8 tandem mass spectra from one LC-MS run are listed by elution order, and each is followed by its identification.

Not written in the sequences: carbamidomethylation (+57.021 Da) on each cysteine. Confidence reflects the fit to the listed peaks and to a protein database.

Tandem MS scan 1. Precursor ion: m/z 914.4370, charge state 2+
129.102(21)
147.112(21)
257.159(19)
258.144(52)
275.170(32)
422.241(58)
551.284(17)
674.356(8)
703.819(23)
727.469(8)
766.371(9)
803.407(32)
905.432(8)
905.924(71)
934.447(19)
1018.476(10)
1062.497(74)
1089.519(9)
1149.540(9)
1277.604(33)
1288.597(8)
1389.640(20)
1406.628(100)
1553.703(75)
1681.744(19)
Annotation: 1406.63 [b11+], 1553.70 [b12+], 1062.50 [b8+], 905.92 [precursor-NH3++], 422.24 [y3+], 258.14 [y2-NH3+], 1277.60 [b10+], 275.17 [y2+], 803.41 [b6+], 703.82 [b11++], 147.11 [y1+], 129.10 [y1-H2O+], 257.16 [y2-H2O+], 934.45 [b7+], 1681.74 [b13+], 551.28 [y4+], 1149.54 [b9+], 766.37 [y6+], 905.43 [precursor-H2O++], 674.36 [b5+]
Shortlist:
1. LQRFEEMQSQEFQK: secure
Modifications: none
Theoretical neutral mass: 1826.8621 Da
Precursor error: -1.5 ppm
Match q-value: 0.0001
Protein's organism: Pseudomonas putida

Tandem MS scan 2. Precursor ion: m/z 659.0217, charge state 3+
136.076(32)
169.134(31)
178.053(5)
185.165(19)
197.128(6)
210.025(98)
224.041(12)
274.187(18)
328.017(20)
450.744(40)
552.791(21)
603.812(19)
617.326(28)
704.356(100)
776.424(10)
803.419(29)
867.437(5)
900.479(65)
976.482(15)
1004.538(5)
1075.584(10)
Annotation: 704.36 [y8+], 900.48 [y10+], 450.74 [y10++], 136.08 [Imm-Y], 169.13 [internal-PV-CO], 803.42 [y9+], 617.33 [y7+], 1075.58 [b11+], 776.42 [b8+], 197.13 [internal-PV], 1004.54 [b10+], 867.44 [y19++]
Shortlist:
1. IKATGAAYLDAPVSGGEVGAK: probable
Modifications: none
Theoretical neutral mass: 1974.0422 Da
Precursor error: +0.5 ppm
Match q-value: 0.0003
Protein's organism: Pseudomonas putida

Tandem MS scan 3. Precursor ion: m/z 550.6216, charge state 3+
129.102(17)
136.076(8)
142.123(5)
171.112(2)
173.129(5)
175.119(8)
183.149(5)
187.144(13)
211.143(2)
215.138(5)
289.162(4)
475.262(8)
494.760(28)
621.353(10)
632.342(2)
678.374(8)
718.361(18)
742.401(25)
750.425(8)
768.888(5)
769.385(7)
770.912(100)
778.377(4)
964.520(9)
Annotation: 718.36 [y14++], 187.14 [a2+], 964.52 [y9+], 175.12 [y1+], 475.26 [y5+], 750.43 [y7+], 769.39 [y15++ 13C], 215.14 [b2+], 768.89 [y15++], 632.34 [y12++]
Shortlist:
1. LTGDGEIDVFKGGVSR: probable
Modifications: none
Theoretical neutral mass: 1648.8420 Da
Precursor error: +0.6 ppm
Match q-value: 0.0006
Protein's organism: Pseudomonas putida

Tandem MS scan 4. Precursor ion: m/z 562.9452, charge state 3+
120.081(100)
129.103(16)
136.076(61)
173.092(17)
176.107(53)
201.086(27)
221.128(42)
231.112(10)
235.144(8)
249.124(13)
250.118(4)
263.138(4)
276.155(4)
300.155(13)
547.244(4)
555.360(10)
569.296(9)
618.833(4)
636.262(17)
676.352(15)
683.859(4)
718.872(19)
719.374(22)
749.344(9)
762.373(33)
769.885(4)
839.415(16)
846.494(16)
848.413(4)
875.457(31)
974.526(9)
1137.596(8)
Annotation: 136.08 [Imm-Y], 636.26 [b5+], 129.10 [y1-H2O+], 839.42 [y7+], 676.35 [y6+], 749.34 [b6+], 848.41 [b7+], 276.16 [y2+]
Shortlist:
1. KDYNDLVYLTADEK: probable
Modifications: none
Theoretical neutral mass: 1685.8148 Da
Precursor error: -0.6 ppm
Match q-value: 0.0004
Protein's organism: Pseudomonas putida
Likely interfering peptide: FTAEVYVLSKEEGGR, charge 3, m/z 562.29; its peaks: 249.12 [b2+], 547.24 [y5+], 762.37 [y7+], 875.46 [y8+], 974.53 [y9+], 1137.60 [y10+]

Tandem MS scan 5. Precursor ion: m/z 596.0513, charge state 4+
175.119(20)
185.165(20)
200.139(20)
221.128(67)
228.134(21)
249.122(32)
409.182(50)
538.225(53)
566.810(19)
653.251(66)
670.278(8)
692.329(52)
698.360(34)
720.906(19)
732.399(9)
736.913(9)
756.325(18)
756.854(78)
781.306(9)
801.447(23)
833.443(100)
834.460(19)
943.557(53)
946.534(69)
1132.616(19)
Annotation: 833.44 [y7+], 946.53 [y8+], 653.25 [b6+], 538.23 [b5+], 409.18 [b4+], 228.13 [internal-LN], 200.14 [internal-LN-CO], 1132.62 [y9+], 566.81 [y9++], 781.31 [b7+], 732.40 [y6+], 736.91 [y12++]
Shortlist:
1. HGVDEDQQLNLWLTTDNVRK: probable
Modifications: none
Theoretical neutral mass: 2380.1771 Da
Precursor error: -0.4 ppm
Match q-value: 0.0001

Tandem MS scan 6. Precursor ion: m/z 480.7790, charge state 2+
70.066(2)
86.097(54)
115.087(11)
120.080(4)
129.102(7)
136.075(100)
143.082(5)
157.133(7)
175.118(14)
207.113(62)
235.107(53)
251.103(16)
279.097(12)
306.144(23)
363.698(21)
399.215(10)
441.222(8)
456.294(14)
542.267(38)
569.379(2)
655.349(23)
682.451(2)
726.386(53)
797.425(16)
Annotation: 136.08 [Imm-Y], 86.10 [Imm-L/I], 655.35 [b6-H2O+], 251.10 [a2+], 175.12 [y1+], 456.29 [y4+], 279.10 [b2+], 569.38 [y5+], 70.07 [Imm-P], 682.45 [y6+]
Shortlist:
1. DYLLPALR: secure
Modifications: none
Theoretical neutral mass: 959.5440 Da
Precursor error: -0.6 ppm
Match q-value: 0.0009
Protein's organism: Pseudomonas putida

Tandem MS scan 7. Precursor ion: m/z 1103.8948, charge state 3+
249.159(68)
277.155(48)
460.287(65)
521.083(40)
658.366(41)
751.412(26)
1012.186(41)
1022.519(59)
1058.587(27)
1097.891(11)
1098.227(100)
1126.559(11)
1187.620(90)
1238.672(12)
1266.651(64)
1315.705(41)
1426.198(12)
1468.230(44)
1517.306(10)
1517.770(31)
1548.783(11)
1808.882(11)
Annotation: 1098.23 [precursor-NH3+++], 1187.62 [y10+], 249.16 [a2+], 460.29 [y4+], 1266.65 [b10+], 1022.52 [y18++], 277.16 [b2+], 1315.71 [y11+], 658.37 [y11++], 1058.59 [y9+], 751.41 [y13++], 1097.89 [precursor-H2O+++], 1126.56 [b19++], 1808.88 [b15+]
Shortlist:
1. YIVNDTQYRIPCGLDSVKEQELIDLTAR: probable
Modifications: only the fixed ones
Theoretical neutral mass: 3308.6711 Da
Precursor error: -2.6 ppm
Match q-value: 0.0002
Protein's organism: Pseudomonas putida

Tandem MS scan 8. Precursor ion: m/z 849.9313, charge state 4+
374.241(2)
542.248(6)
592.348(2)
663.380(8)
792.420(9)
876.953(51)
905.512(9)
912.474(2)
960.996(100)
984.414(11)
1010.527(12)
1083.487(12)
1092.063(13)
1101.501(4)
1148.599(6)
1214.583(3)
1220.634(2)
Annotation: 961.00 [y18++], 876.95 [y16++], 1092.06 [y20++], 1083.49 [b12-H2O+], 1010.53 [y19++], 984.41 [b11-H2O+], 905.51 [y9+], 792.42 [y8+], 663.38 [y7+], 1148.60 [y21++], 1101.50 [b12+], 1214.58 [b13+], 374.24 [y4+], 592.35 [y6+], 912.47 [y17++], 1220.63 [y12+]
Shortlist:
1. EAVEATGADASVIYVPAPFCKDSILEAAFGGIK: probable
Modifications: only the fixed ones
Theoretical neutral mass: 3395.6959 Da
Precursor error: +0.1 ppm
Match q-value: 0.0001
Protein's organism: Pseudomonas putida

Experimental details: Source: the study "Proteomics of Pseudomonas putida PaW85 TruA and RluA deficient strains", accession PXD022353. Source organism: Pseudomonas putida KT2440. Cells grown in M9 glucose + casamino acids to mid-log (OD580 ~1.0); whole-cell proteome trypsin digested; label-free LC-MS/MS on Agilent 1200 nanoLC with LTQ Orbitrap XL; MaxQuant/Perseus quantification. Sample conditions: strain: PaW85 (KT2440 isogenic); material: whole cells; genotype: truA deletion; medium: M9 glucose + casamino acids; time: mid-log phase. The proteins had been digested by trypsin. Instrument of acquisition: LTQ Orbitrap XL.